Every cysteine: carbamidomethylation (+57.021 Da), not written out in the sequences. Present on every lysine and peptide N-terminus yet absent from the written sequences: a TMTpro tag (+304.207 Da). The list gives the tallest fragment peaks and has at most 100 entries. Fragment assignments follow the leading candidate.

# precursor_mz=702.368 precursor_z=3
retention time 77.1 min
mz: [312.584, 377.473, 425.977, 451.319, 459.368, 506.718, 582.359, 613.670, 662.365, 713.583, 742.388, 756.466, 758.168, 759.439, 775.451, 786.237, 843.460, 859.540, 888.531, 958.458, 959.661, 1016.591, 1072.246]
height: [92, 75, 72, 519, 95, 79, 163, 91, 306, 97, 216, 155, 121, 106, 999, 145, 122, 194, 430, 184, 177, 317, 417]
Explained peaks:
y1 +K	451.32
y2 +M	582.36
y3 +C	742.39
y5 +TD	958.46
b3 +LED	662.37
b4 +I	775.45
b5 +I	888.53
b6 +Q	1016.59
Sequence: LEDIIQMTDCMK (confidence 99%)
Modified residues: only the fixed ones
Molecular formula: C77[13C]14H155N17[15N]4O28S3
Theoretical neutral mass: 2104.0864 Da
Explained intensity: 61%
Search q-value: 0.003
Species: Homo sapiens
Neutral mass: 2104.082 Da

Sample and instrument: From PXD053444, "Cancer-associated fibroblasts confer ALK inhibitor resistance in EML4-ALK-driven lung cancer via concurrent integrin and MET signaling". Species sampled: Homo sapiens. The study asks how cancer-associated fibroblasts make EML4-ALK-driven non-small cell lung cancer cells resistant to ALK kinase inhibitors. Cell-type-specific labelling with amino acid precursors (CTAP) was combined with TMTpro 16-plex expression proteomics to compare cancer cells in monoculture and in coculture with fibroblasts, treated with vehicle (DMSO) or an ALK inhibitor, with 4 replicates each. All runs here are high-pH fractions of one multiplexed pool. Recorded for this sample: run type: fraction series; extract: whole proteome (no phospho-enrichment); tmt channels: vehicle (DMSO) or ALK inhibitor (AL1), monoculture or coculture with fibroblasts, 4 replicates each; fraction: 17. Cleaved with trypsin. Data acquired on Q Exactive.